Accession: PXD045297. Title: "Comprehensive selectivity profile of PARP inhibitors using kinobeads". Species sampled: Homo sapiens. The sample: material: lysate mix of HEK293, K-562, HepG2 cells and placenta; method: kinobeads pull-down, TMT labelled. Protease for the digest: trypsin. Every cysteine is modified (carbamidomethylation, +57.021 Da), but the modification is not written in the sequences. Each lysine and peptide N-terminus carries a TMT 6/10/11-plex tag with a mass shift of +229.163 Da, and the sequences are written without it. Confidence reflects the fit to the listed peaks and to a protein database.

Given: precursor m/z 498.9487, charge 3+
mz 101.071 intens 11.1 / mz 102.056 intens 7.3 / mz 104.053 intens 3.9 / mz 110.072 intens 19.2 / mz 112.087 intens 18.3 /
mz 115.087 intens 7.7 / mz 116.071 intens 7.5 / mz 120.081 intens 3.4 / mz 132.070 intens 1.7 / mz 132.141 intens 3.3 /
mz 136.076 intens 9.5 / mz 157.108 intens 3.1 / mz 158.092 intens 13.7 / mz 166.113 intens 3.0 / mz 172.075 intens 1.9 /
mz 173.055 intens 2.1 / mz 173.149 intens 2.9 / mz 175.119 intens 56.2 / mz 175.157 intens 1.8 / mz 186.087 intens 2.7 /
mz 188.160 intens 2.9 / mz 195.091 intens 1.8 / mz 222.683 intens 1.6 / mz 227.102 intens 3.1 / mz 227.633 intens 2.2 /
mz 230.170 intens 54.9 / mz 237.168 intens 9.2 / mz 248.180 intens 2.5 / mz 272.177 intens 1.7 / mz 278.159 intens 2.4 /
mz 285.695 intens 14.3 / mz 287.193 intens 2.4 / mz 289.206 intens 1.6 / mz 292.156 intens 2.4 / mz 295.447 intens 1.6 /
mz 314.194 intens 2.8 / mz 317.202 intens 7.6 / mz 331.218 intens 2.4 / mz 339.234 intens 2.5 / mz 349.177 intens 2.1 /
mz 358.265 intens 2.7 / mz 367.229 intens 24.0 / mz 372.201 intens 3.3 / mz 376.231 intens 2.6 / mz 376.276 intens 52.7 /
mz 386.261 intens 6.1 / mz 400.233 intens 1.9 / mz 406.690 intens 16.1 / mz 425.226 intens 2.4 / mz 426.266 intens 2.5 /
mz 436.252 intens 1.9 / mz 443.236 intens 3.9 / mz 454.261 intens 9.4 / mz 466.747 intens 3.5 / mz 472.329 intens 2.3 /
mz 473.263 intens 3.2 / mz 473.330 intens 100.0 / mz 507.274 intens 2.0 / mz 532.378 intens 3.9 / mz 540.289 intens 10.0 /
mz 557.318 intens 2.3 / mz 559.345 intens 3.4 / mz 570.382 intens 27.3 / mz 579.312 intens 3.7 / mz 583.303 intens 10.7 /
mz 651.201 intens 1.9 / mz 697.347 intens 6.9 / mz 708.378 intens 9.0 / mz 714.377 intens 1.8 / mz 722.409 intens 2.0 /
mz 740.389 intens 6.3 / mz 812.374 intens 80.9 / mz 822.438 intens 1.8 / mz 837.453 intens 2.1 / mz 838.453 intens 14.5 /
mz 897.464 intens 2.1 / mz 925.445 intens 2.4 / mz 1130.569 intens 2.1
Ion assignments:
102.056,imm. E
110.072,imm. H
173.055,int GD
227.633,b2^2+
230.170,whole tag
237.168,y2^2+
285.695,y3^2+
292.156,b3^2+
339.234,a1
349.177,b5^2+
358.265,y1-H2O
367.229,b1
376.276,y1
406.690,b6^2+
426.266,a2
436.252,b2-H2O
454.261,b2
473.330,y2
570.382,y3
583.303,b3
697.347,b5
812.374,b6
Candidate: HSEGGDIPPK
Posterior probability: 99%
Calculated monoisotopic mass: 1493.8244 Da
Mass error: -0.1 ppm
Share of listed intensity explained: 61%
Cleavages seen: 8 of 9
From protein: Protein mono-ADP-ribosyltransferase PARP16 (PARP16, Q8N5Y8)
Location: 244-253
Neutral mass: 1493.824 Da
Order not shown by the fragments: none